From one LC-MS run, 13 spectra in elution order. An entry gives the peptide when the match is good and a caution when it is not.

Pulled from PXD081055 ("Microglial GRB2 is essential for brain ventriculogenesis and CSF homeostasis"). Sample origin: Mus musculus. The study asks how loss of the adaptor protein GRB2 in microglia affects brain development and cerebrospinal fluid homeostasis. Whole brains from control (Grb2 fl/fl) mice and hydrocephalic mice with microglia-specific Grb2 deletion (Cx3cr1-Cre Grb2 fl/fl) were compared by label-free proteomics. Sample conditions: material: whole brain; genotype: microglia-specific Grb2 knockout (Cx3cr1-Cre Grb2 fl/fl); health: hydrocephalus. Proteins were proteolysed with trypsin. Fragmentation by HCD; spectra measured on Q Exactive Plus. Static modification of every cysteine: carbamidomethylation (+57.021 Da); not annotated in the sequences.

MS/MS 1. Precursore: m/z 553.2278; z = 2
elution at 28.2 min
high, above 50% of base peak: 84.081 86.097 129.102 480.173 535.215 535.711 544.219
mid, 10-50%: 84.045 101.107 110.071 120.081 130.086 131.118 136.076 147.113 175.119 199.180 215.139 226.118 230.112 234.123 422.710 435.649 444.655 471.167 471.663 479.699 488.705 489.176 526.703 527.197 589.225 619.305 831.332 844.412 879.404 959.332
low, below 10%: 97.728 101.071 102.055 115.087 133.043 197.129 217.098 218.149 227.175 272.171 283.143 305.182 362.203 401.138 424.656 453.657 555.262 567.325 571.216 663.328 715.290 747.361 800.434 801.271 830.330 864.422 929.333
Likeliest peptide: unknown
Measured neutral mass: 1104.441 Da

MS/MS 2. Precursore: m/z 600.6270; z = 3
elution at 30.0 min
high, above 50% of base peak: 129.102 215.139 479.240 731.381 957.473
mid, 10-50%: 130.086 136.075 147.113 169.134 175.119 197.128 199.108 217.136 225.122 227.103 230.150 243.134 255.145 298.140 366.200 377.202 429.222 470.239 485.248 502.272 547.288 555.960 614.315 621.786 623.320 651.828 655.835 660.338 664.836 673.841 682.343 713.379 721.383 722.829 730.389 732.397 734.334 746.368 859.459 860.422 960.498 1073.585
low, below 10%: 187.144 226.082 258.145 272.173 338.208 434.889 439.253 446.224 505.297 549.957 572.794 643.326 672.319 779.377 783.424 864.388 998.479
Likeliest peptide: ELITTKDTS(ph)PEKTEK
Certainty: 0.80
Also possible: ELITTKDT(ph)SPEKTEK (0.20)
Positional isomers that this scan does not fully resolve.
From protein: Microtubule-associated protein 2 (Map2, P20357)
Measured neutral mass: 1798.859 Da
Peak assignments for the first candidate:
y1	147.113
y3	377.202
y4	505.297
y6²⁺	366.200
y10²⁺	621.786
y12²⁺	722.829
y13²⁺	779.377
b2	243.134
y1-H2O	129.102
y1-NH3	130.086
y2-H2O	258.145
y6-H2O	713.379
y10-H3PO4²⁺	572.794
y11-H3PO4²⁺	623.320
y12-H3PO4²⁺	673.841
y13-H3PO4²⁺	730.389
b2-H2O	225.122
b3-H2O	338.208
b4-H2O	439.253
b7-H2O	783.424
a2	215.139
TTKD internal	446.224

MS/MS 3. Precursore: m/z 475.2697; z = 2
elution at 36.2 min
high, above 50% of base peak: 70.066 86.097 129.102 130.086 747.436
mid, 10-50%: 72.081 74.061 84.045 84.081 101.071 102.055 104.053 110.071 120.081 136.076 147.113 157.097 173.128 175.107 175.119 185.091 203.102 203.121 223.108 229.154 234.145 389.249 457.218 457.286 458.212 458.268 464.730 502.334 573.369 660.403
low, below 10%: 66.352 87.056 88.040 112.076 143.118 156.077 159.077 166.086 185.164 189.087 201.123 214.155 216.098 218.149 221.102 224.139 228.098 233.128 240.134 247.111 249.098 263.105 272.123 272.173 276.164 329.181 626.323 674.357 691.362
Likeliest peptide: TTSSALLTR
Certainty: 0.99
From protein: Trifunctional enzyme subunit alpha, mitochondrial (Hadha, Q8BMS1)
Measured neutral mass: 948.525 Da
Peptide ends: one end was not made by the enzyme
Residues the ladder does not order: none
Peak assignments:
y1	175.119
y2	276.164
y3	389.249
y4	502.334
y5	573.369
y6	660.403
y7	747.436
b2	203.102
b2-H2O	185.091
b3-H2O	272.123
a1	74.061
a2	175.107
imm(L/I)	86.097

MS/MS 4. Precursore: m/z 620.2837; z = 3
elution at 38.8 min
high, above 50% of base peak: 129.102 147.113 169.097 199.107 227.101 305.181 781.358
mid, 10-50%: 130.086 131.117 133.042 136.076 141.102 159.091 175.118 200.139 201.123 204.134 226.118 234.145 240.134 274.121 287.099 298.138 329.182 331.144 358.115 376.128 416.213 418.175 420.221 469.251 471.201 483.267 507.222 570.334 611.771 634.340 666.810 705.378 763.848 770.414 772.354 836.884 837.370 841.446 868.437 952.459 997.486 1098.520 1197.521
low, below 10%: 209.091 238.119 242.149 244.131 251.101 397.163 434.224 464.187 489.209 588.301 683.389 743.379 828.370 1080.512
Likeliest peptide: APEPN(deam)NHTEYASIETGK
Certainty: 0.55
Also possible: APEPNN(deam)HTEYASIETGK (0.40)
Positional isomers that this scan does not fully resolve.
Measured neutral mass: 1857.829 Da
Peak assignments for the first candidate:
y1	147.113
y2	204.134
y3	305.181
y4	434.224
y6	634.340
y7	705.378
y8	868.437
y9	997.486
y10	1098.520
y14²⁺	781.358
b2	169.097
b3	298.138
b15²⁺	828.370
y1-H2O	129.102
y1-NH3	130.086
y4-H2O	416.213
y10-H2O	1080.512
y12-NH3²⁺	666.810
y14-H2O²⁺	772.354
y15-NH3²⁺	837.370
a2	141.102
PE-CO internal	199.107
SI internal	201.123
PE-H2O internal	209.091
PE internal	227.101
PN(deam)NH internal	464.187
imm(Y)	136.076

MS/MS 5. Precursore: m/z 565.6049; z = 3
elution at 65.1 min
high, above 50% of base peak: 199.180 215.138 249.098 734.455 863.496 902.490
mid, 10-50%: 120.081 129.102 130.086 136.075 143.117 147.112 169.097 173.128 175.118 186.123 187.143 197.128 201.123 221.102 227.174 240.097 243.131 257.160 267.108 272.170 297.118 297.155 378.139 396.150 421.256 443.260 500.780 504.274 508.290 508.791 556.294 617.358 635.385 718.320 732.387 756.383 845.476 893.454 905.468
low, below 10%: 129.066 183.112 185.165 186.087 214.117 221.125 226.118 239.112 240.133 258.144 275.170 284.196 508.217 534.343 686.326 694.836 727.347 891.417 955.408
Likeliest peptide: LEQGQAIDDLM(ox)PAQK + a sodium ion in place of a proton (+21.982 Da) (site open)
Certainty: 0.40
Measured neutral mass: 1693.793 Da
Peak assignments:
y1	147.112
y2	275.170
y4	443.260
y8	955.408
b2	243.131
y1-H2O	129.102
y1-NH3	130.086
y2-H2O	257.160
y2-NH3	258.144
y8-CH4SO	891.417
y13-NH3²⁺	718.320
a2	215.138

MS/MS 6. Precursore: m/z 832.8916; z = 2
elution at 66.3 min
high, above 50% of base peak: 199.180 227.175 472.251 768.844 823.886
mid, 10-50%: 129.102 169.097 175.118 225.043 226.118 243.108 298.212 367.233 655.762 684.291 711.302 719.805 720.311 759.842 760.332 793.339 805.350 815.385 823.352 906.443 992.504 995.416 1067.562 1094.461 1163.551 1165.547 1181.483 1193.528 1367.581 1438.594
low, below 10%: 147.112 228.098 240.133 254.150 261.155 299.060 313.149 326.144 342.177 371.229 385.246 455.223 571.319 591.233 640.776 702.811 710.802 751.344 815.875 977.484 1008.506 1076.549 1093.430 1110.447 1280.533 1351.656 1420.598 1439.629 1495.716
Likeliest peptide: LIASVADDEAAVPNNK and a calcium ion in place of two protons (+37.947 Da), position not fixed by the fragments
Certainty: 0.90
From protein: L-lactate dehydrogenase B chain (Ldhb, P16125)
Measured neutral mass: 1663.769 Da
Peak assignments:
y1	147.112
y2	261.155
y4	472.251
y5	571.319
y9	995.416
y10	1110.447
y11	1181.483
y11²⁺	591.233
y12	1280.533
y12²⁺	640.776
y13	1367.581
y13²⁺	684.291
y14	1438.594
y14²⁺	719.805
b2	227.175
b3	298.212
b4	385.246
b8	823.352
b11	1094.461
b12	1193.528
y1-H2O	129.102
y4-NH3	455.223
y10-NH3	1093.430
y14-H2O	1420.598
y14-H2O²⁺	710.802
y14-NH3²⁺	711.302
b4-H2O	367.233
b8-H2O	805.350
a2	199.180
a12	1165.547
precursor-H2O²⁺	823.886
PNN internal	326.144
IASV internal	371.229
y14²⁺ M+1	720.311

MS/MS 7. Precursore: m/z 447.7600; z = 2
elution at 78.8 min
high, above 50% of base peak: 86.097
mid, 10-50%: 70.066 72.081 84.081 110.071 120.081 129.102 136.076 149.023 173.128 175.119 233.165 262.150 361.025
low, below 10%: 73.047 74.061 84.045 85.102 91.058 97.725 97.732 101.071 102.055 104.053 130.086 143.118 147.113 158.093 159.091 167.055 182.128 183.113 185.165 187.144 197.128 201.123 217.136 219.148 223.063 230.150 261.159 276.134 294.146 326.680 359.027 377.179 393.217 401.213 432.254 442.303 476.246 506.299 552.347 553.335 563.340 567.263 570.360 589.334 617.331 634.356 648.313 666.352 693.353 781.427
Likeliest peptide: LFQLVM(ox)K
Certainty: 0.95
From protein: WD repeat-containing protein 47 (Wdr47, Q8CGF6)
Measured neutral mass: 893.505 Da
Residues the ladder does not order: none
Peak assignments:
y1	147.113
y2	294.146
y3	393.217
y4	506.299
y5	634.356
y6	781.427
b2	261.159
y1-H2O	129.102
y1-NH3	130.086
y2-CH4SO	230.150
y4-CH4SO	442.303
y5-CH4SO	570.360
y5-NH3	617.331
a2	233.165
FQ internal	276.134
imm(V)	72.081
imm(Q-NH3)	84.045
imm(K-NH3)	84.081
imm(L/I)	86.097
imm(Q)	101.071
imm(M)	104.053
imm(F)	120.081

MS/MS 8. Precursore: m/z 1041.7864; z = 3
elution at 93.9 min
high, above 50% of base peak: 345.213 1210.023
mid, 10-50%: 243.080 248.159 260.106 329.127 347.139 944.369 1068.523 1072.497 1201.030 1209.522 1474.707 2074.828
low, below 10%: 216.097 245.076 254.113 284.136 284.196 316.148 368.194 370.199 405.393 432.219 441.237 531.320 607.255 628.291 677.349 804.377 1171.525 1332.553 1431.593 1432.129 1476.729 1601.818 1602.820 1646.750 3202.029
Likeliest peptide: MQSLDEPWTEEEGDGPDHPYYNSVPTK via the M+2 peak
Certainty: 0.90
From protein: SHC-transforming protein 3 (Shc3, Q61120)
Measured neutral mass: 3122.337 Da (M+2 peak)
Residues the ladder does not order: M1-Q2, L4-E6, P7-E12, G13-D14, G15-H18, P19-N22, S23-V24, T26-K27
Peak assignments:
y2	248.159
y3	345.213
y5	531.320
y9	1068.523
y13	1474.707
y15	1646.750
y21²⁺	1209.522
b2	260.106
b3	347.139
y21-NH3²⁺	1201.030
b2-NH3	243.080
b3-H2O	329.127
QS internal	216.097
DE internal	245.076
SLD internal	316.148
y21²⁺ M+1	1210.023

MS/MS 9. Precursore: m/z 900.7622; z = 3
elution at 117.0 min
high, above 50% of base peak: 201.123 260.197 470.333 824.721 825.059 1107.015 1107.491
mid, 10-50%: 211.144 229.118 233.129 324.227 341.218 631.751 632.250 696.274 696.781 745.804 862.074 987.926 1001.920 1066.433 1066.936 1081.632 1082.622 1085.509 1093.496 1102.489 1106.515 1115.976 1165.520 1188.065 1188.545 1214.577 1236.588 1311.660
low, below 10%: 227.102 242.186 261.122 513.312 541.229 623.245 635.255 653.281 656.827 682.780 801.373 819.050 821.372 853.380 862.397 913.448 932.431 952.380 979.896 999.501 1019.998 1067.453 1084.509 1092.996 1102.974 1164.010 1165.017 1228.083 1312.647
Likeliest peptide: VEPYSSTAQVQFDEPEATGGVPILK with a calcium ion in place of two protons (+37.947 Da); the site is not settled
Certainty: 0.40
Measured neutral mass: 2699.265 Da
Peak assignments:
y2	260.197
y4	470.333
y11	1081.632
y21²⁺	1106.515
y22²⁺	1188.065
y23²⁺	1236.588
y23³⁺	824.721
b2	229.118
y2-H2O	242.186
y23-NH3²⁺	1228.083
a2	201.123
PIL internal	324.227
y23³⁺ M+1	825.059
y21²⁺ M+1	1107.015

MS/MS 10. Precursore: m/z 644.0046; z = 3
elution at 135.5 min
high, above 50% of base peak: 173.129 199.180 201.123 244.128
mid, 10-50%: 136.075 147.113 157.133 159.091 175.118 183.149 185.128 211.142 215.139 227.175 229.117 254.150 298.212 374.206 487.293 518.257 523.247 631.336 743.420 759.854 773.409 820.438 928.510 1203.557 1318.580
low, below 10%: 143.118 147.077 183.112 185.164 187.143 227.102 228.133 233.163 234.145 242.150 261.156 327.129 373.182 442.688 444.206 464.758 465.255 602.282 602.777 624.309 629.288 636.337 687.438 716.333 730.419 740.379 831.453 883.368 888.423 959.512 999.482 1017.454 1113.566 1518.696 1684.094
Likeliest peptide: VTLSQENTQDSLPLQQK via the M+1 peak
Certainty: 0.35
Measured neutral mass: 1928.992 Da (M+1 peak)
Peak assignments:
y1	147.113
y8	928.510
y8²⁺	464.758
y11²⁺	636.337
b2	201.123
b11	1203.557
b2-H2O	183.112
a2	173.129
y8²⁺ M+1	465.255

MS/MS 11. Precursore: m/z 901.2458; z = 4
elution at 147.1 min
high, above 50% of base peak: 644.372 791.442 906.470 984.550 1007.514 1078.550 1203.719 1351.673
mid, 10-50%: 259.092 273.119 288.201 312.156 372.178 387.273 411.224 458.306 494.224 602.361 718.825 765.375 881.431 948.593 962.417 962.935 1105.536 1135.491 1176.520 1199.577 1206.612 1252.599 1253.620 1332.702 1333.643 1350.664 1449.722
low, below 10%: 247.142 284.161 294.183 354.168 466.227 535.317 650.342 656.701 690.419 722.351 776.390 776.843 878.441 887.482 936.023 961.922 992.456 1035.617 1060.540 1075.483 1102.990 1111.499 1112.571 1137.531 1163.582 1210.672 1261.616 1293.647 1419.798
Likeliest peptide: QAPDVVLDTLEPLKNPPGPISSEPASPLHTIVIR via the M+1 peak
Certainty: 0.80
Also possible: Q(deam)APDVVLDTLEPLKNPPGPISSEPASPLHTIVIR (0.05)
The 1 Da shift has two readings: isotope or deamidation.
From protein: SLIT-ROBO Rho GTPase-activating protein 3 (Srgap3, Q812A2)
Measured neutral mass: 3600.954 Da (M+1 peak)
Peak assignments for the first candidate:
y2	288.201
y3	387.273
y8	948.593
y9	1035.617
y11	1203.719
y11²⁺	602.361
y13	1419.798
y17²⁺	887.482
y18²⁺	936.023
y19²⁺	984.550
y19³⁺	656.701
y23²⁺	1210.672
b5-NH3	494.224
b11-H2O	1163.582
b12-NH3	1261.616
PDV internal	312.156
PDVV internal	411.224

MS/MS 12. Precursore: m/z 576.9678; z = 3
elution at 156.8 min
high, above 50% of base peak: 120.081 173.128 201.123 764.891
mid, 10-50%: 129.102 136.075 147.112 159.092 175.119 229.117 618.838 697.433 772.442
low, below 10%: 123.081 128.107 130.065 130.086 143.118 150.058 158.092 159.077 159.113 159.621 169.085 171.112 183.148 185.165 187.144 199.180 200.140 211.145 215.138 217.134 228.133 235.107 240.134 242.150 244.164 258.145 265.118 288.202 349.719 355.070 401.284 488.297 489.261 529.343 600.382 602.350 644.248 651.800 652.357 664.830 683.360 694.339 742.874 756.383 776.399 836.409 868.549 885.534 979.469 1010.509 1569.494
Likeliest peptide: TVYETLDIGWQLLR + a sodium ion in place of a proton (+21.982 Da) (site open)
Certainty: 0.90
From protein: V-type proton ATPase subunit B, brain isoform (Atp6v1b2, P62814)
Measured neutral mass: 1727.882 Da
Peak assignments:
y1	175.119
y2	288.202
y3	401.284
y4	529.343
y6	772.442
y7	885.534
y10²⁺	618.838
y11²⁺	683.360
y12²⁺	764.891
b2	201.123
y1-NH3	158.092
y12-NH3²⁺	756.383
a2	173.128
IG-CO internal	143.118
IG internal	171.112
TL-CO internal	187.144
TL internal	215.138
QL internal	242.150
imm(Y)	136.075
imm(W)	159.092

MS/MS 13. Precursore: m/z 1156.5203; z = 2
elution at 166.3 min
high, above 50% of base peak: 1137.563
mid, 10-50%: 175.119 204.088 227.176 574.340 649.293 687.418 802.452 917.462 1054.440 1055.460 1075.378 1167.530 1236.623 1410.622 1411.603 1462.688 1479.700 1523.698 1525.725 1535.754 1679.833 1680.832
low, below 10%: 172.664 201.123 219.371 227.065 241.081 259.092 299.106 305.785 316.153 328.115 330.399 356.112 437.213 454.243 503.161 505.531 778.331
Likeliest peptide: EDDLDSLINEIFEEPDFDR via the M+1 peak
Certainty: 0.90
From protein: Cilia- and flagella-associated protein 418 (Cfap418, Q3UJP5)
Measured neutral mass: 2311.026 Da (M+1 peak)
Residues the ladder does not order: E1-L7, N9-E10, F12-E13, P15-D16, F17-D18
Peak assignments:
y1	175.119
y3	437.213
y5	649.293
y6	778.331
y8	1054.440
y9	1167.530
y11	1410.622
y12	1523.698
b2-H2O	227.065